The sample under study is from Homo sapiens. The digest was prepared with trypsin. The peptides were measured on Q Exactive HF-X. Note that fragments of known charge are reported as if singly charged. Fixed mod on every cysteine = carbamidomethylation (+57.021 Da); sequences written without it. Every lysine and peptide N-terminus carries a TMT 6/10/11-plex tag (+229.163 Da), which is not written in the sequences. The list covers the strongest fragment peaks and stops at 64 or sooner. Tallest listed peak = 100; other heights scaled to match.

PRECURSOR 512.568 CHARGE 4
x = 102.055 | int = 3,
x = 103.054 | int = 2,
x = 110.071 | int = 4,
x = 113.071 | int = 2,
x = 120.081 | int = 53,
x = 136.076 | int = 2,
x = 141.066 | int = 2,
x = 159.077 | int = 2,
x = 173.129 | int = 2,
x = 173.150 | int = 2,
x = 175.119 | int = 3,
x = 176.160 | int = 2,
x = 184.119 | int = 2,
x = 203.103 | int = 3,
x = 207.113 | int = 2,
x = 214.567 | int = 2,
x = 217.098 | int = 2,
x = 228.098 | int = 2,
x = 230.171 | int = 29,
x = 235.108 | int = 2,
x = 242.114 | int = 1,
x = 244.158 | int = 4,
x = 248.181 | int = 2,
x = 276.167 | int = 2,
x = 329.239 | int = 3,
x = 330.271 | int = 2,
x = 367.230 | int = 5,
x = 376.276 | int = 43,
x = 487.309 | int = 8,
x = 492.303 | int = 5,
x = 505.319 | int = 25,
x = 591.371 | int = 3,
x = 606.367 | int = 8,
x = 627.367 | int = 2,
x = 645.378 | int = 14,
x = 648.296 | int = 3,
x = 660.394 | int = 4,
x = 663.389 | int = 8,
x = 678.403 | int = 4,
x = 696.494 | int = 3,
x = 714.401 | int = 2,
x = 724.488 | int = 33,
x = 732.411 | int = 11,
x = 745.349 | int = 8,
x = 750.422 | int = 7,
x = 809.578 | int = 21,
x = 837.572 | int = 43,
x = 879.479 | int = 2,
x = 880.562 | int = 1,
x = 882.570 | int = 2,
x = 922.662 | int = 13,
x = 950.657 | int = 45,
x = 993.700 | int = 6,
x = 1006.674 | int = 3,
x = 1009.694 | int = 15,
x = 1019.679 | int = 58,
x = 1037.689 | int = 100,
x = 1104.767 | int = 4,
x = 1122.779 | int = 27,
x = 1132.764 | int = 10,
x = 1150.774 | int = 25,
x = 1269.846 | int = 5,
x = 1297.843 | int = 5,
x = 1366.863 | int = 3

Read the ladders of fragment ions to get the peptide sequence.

The precursor sits at m/z 512.568 with charge 4+, so the neutral mass is 2046.243 Da.

y series | from C-terminus | start H2O + H+ (19.018):
y1 376.276: +357.258 = K(+229.16)
y2 505.319: +129.043 = E
y3 606.367: +101.048 = T
y4 663.389: +57.022 = G
y5 750.422: +87.033 = S
Subtract the last y ion from the whole peptide (MH+): 1296.83 = a gap, left open

b series (read from the N-terminus; start 1.007, a proton):
b1 367.230: +366.223 = H with the terminal +229.16
b2 724.488: +357.258 = K(+229.16)
b3 837.572: +113.084 = L/I
b4 950.657: +113.085 = L/I
b5 1037.689: +87.032 = S
b6 1150.774: +113.085 = L/I
b7 1297.843: +147.069 = F

The peptide HKIISIFSGTEK is the match, with a theoretical mass of 2046.245 Da. The mass differences alone cannot distinguish L from I.

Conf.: 99%
Assigned peaks: 102.055 -> imm(E), 110.071 -> imm(H), 120.081 -> imm(F), 141.066 -> internal GT-18, 159.077 -> internal GT, 184.119 -> b1(2+), 207.113 -> internal FS-28, 217.098 -> internal FS-18, 230.171 -> whole tag, 235.108 -> internal FS, 244.158 -> y2-18(2+), 367.230 -> b1, 376.276 -> y1, 487.309 -> y2-18, 505.319 -> y2, 606.367 -> y3, 645.378 -> y4-18, 663.389 -> y4, 696.494 -> a2, 724.488 -> b2, 732.411 -> y5-18, 750.422 -> y5, 809.578 -> a3, 837.572 -> b3, 879.479 -> y6-18, 922.662 -> a4, 950.657 -> b4, 1009.694 -> a5, 1019.679 -> b5-18, 1037.689 -> b5, 1122.779 -> a6, 1132.764 -> b6-18, 1150.774 -> b6, 1269.846 -> a7, 1297.843 -> b7, 1366.863 -> b8-18